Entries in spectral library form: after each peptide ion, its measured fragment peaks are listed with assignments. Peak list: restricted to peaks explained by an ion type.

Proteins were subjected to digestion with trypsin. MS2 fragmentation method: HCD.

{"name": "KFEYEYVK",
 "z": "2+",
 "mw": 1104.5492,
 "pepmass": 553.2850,
 "ions": {"84.0451": [15, "immonium E-H2O"], "84.0816": [100, "immonium K-NH3"], "101.1079": [5, "a1"], "102.0556": [12, "immonium E"], "120.0812": [19, "immonium F"], "129.1026": [71, "y1-H2O"], "130.0867": [20, "y1-NH3"], "136.0760": [26, "immonium Y"], "147.1130": [31, "y1"], "246.1817": [6, "y2"], "409.2451": [5, "y3"], "422.1570": [4, "int. EYE"], "440.1828": [3, "int. FEY"], "456.1759": [4, "int. YEY"], "538.2896": [3, "y4"], "544.7720": [4, "prec-NH3 2+"], "697.3218": [4, "b5"], "701.3497": [4, "y5"], "830.3930": [8, "y6"], "860.3746": [3, "b6"], "977.4636": [11, "y7"]}}
Confidence in the match: confident, 99%

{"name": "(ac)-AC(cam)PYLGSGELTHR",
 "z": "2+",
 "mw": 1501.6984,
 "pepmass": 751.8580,
 "ions": {"110.0718": [7, "immonium H"], "114.0554": [7, "b1"], "133.0433": [78, "immonium C(cam)"], "136.0759": [21, "immonium Y"], "175.1193": [21, "y1"], "215.1391": [3, "int. LT"], "233.1287": [66, "int. PY-CO"], "246.0908": [7, "a2"], "258.0920": [5, "int. C(cam)P"], "261.1237": [39, "int. PY"], "274.0861": [37, "b2"], "312.1783": [8, "y2"], "371.1389": [13, "b3"], "374.2077": [11, "int. PYL"], "413.2258": [6, "y3"], "421.1537": [18, "int. C(cam)PY"], "431.2327": [3, "int. PYLG"], "485.2618": [3, "y9 2+"], "526.3117": [8, "y4"], "566.7949": [3, "y10 2+"], "615.3191": [20, "y11 2+"], "686.8272": [5, "y12-NH3 2+"], "695.3348": [7, "y12 2+"], "712.3798": [11, "y6"], "799.4039": [19, "y7"], "838.4199": [5, "y8-H2O"], "839.4001": [6, "y8-NH3"], "856.4278": [100, "y8"], "969.5135": [42, "y9"], "1132.5752": [16, "y10"], "1229.6305": [46, "y11"]}}
Confidence in the match: confident, 99%

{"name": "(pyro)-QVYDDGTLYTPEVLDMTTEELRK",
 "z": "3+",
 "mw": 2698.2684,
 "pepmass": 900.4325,
 "ions": {"187.1451": [8, "int. TL-CO"], "199.1083": [15, "int. TP"], "215.1401": [8, "int. TL"], "227.1031": [32, "int. PE"], "237.1237": [8, "int. YT-CO"], "249.1609": [8, "int. LY-CO"], "265.1184": [12, "int. YT"], "277.1560": [8, "int. LY"], "279.0976": [30, "int. YD"], "303.2150": [8, "y2"], "326.1721": [29, "int. PEV"], "328.1501": [8, "int. TPE"], "374.1694": [10, "b3"], "394.1252": [40, "int. YDD"], "416.2985": [12, "y3"], "427.2202": [8, "int. TPEV"], "451.1479": [11, "int. YDDG"], "489.1989": [13, "b4"], "545.3414": [10, "y4"], "554.2803": [14, "int. PEVLD"], "604.2264": [11, "b5"], "674.3861": [11, "y5"], "744.2819": [26, "b7-H2O"], "762.2986": [10, "b7"], "771.9007": [9, "y13-H2O 2+"], "775.4324": [11, "y6"], "780.9016": [100, "y13 2+"], "831.4282": [34, "y14 2+"], "857.3778": [9, "b8-H2O"], "876.4824": [29, "y7"], "912.9582": [20, "y15 2+"], "969.4963": [10, "y16 2+"], "1007.5200": [36, "y8"], "1122.5439": [52, "y9"], "1235.6350": [43, "y10"], "1334.7023": [18, "y11"], "1463.7516": [9, "y12"], "1560.7981": [70, "y13"], "1661.8384": [13, "y14"]}}
Confidence in the match: confident, 99%

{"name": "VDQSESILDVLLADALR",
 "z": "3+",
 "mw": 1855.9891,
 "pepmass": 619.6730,
 "ions": {"158.0931": [8, "y1-NH3"], "175.1192": [45, "y1"], "187.1081": [25, "a2"], "215.1032": [8, "b2"], "300.1550": [7, "int. LAD"], "343.1593": [8, "b3"], "359.2408": [40, "y3"], "430.1903": [6, "b4"], "474.2682": [32, "y4"], "541.2263": [6, "b5-H2O"], "545.3047": [91, "y5"], "559.2382": [6, "b5"], "658.3892": [100, "y6"], "759.3502": [10, "b7"], "771.4742": [54, "y7"], "985.5660": [14, "y9"], "987.4669": [16, "b9"]}}
Confidence in the match: confident, 99%